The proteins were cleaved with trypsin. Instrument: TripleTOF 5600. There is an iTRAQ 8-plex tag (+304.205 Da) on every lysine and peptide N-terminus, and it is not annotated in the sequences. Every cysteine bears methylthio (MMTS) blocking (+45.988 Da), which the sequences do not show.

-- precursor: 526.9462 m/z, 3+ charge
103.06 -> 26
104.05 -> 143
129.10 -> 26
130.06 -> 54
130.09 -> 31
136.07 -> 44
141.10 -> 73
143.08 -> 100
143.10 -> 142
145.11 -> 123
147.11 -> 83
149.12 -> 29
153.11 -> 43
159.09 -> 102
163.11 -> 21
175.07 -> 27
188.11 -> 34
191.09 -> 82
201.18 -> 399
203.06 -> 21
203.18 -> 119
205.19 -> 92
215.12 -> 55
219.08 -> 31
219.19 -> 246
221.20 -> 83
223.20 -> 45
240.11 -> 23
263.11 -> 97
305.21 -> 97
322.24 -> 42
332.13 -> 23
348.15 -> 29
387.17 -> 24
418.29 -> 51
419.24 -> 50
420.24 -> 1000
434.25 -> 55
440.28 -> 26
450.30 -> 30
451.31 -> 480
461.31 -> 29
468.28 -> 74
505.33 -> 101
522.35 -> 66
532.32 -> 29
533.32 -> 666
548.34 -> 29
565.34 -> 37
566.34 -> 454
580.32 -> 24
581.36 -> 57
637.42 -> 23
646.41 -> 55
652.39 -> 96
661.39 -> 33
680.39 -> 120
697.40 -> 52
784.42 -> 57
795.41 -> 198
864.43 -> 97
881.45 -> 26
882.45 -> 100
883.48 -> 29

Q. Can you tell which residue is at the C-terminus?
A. Residue: lysine (K).

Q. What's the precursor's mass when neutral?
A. 1577.817 Da = 3 × (m/z − 1.00728).

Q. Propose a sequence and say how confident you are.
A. DLFDSMDK [very high, 99%]

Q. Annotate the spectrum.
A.
- 451.31: y1
- 566.34: y2
- 697.40: y3
- 784.42: y4
- 420.24: b1
- 533.32: b2
- 680.39: b3
- 795.41: b4
- 882.45: b5
- 548.34: y2-H2O
- 881.45: y5-H2O
- 864.43: b5-H2O
- 505.33: a2
- 652.39: a3
- 191.09: internal-SM-CO
- 219.08: internal-SM
- 104.05: imm M
- 305.21: whole tag

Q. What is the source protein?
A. Ubiquitin carboxyl-terminal hydrolase 14 (USP14, P54578), residues 158 to 165.

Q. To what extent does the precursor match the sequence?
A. The computed m/z is 526.9480; the error is therefore -3.4 ppm.